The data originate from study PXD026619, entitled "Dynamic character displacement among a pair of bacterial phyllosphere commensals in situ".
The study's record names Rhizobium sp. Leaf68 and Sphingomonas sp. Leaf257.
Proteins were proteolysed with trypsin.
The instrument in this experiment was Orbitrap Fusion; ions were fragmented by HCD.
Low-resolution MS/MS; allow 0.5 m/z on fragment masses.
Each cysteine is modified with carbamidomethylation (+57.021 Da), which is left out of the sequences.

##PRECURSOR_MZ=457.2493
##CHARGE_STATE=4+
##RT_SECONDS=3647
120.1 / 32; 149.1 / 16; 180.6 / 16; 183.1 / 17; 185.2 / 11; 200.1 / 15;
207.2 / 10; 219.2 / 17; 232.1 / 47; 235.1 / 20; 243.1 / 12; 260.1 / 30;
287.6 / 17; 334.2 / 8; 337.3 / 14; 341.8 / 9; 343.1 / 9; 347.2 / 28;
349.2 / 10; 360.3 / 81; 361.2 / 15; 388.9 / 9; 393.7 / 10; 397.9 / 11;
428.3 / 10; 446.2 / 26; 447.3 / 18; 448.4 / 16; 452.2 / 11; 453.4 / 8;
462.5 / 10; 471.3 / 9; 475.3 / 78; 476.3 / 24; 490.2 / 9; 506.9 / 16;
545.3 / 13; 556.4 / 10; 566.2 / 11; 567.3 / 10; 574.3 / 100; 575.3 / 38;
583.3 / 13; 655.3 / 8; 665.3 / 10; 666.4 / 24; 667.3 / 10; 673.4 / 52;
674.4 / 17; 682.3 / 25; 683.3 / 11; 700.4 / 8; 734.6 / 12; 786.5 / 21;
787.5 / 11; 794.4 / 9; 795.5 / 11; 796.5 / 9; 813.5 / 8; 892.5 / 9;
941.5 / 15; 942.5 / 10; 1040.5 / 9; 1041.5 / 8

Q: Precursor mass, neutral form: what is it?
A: Multiplying (m/z − 1.00728) by 4 gives a neutral mass of 1824.968 Da.

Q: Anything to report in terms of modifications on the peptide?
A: No, there is none to report.

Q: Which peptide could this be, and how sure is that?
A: MQVPHNSFVLVVDGRK
How sure: 99%
Could also be: none

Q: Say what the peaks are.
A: 574.3 y5, 360.3 y3, 475.3 y4, 673.4 y6, 232.1 a2, 575.3 y5+i, 120.1 imm(F), 260.1 b2, 476.3 y4+i, 786.5 y7, 674.4 y6+i, 361.2 y3+i, 941.5 b8, 337.3 y6^2, 243.1 b2-NH3, 734.6 y13^2, 787.5 y7+i, 397.9 b7^2, 428.3 a4, 556.4 y5-H2O, 942.5 b8+i, 794.4 b7, 1040.5 b9, 471.3 b8^2, 655.3 y6-H2O